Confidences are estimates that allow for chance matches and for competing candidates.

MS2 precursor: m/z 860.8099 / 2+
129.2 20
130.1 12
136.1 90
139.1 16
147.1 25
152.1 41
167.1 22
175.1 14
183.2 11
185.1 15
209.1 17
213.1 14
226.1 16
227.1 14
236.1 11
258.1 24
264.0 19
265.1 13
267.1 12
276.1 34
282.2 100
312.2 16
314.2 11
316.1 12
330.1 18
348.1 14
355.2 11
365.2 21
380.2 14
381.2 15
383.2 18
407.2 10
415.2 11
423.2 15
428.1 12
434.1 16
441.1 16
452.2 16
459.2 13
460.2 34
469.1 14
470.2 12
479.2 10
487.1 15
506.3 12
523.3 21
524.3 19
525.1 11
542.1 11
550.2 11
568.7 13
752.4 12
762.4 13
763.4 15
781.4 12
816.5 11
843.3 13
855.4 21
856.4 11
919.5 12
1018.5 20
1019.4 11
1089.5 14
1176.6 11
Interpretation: S[Phospho]PDTSAYCYETM[Oxidation]EK, 85%; alternatively SPDTS[Phospho]AYCYETM[Oxidation]EK, 5%; alternatively SPDT[Phospho]SAYCYETM[Oxidation]EK, 5%
The fragments leave the site open.
Mods: phosphorylation on S1 and oxidation on M12 | Molecular formula: C68H102N15O31PS2 | Share of listed intensity explained: 38% | Cleavages seen: 6 of 13 | Source protein: Microtubule-associated protein 1B (Map1b, P14873) | Residues: 2030-2043 | Stretches of unproven order: S1-D3, T4-Y7, Y9-T11
Ions assigned, assuming the first:
129.2 20 y1-H2O
130.1 12 ?
136.1 90 immonium Y
139.1 16 ?
147.1 25 y1
152.1 41 ?
167.1 22 b2-H3PO4
175.1 14 ?
183.2 11 ?
185.1 15 ?
209.1 17 ?
213.1 14 ?
226.1 16 ?
227.1 14 ?
236.1 11 ?
258.1 24 y2-H2O
264.0 19 ?
265.1 13 ?
267.1 12 ?
276.1 34 y2
282.2 100 b3-H3PO4
312.2 16 ?
314.2 11 ?
316.1 12 ?
330.1 18 ?
348.1 14 ?
355.2 11 ?
365.2 21 ?
380.2 14 b3
381.2 15 ?
383.2 18 b4-H3PO4
407.2 10 ?
415.2 11 ?
423.2 15 y3
428.1 12 ?
434.1 16 ?
441.1 16 ?
452.2 16 ?
459.2 13 ?
460.2 34 y7^2+
469.1 14 ?
470.2 12 ?
479.2 10 ?
487.1 15 ?
506.3 12 y4-H2O
523.3 21 ?
524.3 19 ?
525.1 11 ?
542.1 11 ?
550.2 11 b5-H2O
568.7 13 ?
752.4 12 ?
762.4 13 ?
763.4 15 ?
781.4 12 ?
816.5 11 y6
843.3 13 ?
855.4 21 ?
856.4 11 ?
919.5 12 y7
1018.5 20 ?
1019.4 11 ?
1089.5 14 ?
1176.6 11 ?

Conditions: The biological material was derived from Mus musculus. Acquisition instrument: Orbitrap Fusion Lumos. Expect fragment mass errors of up to 0.5 m/z.